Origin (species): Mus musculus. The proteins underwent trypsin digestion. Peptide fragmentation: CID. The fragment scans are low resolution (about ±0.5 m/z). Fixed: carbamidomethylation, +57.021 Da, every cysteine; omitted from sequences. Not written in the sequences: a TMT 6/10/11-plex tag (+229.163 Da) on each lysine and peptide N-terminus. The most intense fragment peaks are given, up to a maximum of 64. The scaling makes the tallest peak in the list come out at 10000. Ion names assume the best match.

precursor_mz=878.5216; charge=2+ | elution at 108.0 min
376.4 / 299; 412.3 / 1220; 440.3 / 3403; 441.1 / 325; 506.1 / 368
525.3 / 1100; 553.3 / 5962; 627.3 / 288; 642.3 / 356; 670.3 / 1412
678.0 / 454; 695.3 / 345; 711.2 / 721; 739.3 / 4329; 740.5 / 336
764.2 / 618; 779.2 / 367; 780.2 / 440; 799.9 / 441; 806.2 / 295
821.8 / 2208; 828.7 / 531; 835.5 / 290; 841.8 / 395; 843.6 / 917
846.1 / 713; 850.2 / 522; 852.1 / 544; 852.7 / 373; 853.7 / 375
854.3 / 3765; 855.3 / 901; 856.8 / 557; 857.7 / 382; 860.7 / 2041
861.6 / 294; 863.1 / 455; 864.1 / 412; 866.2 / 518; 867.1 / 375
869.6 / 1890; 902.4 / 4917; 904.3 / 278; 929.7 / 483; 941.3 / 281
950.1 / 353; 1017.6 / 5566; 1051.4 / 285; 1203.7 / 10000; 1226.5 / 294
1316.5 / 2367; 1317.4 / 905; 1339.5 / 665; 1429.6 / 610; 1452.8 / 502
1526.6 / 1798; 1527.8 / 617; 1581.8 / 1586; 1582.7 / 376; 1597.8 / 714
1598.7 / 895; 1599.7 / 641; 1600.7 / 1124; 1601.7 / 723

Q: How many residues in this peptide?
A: 12 residues in total.

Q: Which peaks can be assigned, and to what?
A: 854.3 is y7; 1017.6 is y8 +Y; 1203.7 is y9 +W; 1316.5 is y10 +I; 1429.6 is y11 +L; 440.3 is b2 +PL; 553.3 is b3 +I; 739.3 is b4 +W; 902.4 is b5 +Y; 1226.5 is b8 +PLN; 1339.5 is b9 +L; 1452.8 is b10 +L; 1581.8 is b11 +E; 627.3 is y5-NH3; 412.3 is a2; 525.3 is a3; 711.2 is a4; 869.6 is p-H2O^2; 441.1 is b2+i; 855.3 is y7+i; 1317.4 is y10+i; 1582.7 is b11+i

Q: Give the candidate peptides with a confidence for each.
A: PLIWYPLNLLER
Confidence in the match: confident

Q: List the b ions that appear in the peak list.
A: b2, b3, b4, b5, b8, b9, b10 and b11.

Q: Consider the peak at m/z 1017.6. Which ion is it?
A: The m/z 1017.6 peak is y8, meaning the last 8 residues (YPLNLLER), charge 1+.

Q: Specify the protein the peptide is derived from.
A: Translation initiation factor eIF2B subunit gamma (Eif2b3, B1AUN2), residues 34 to 45.

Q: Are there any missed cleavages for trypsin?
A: Count: 0.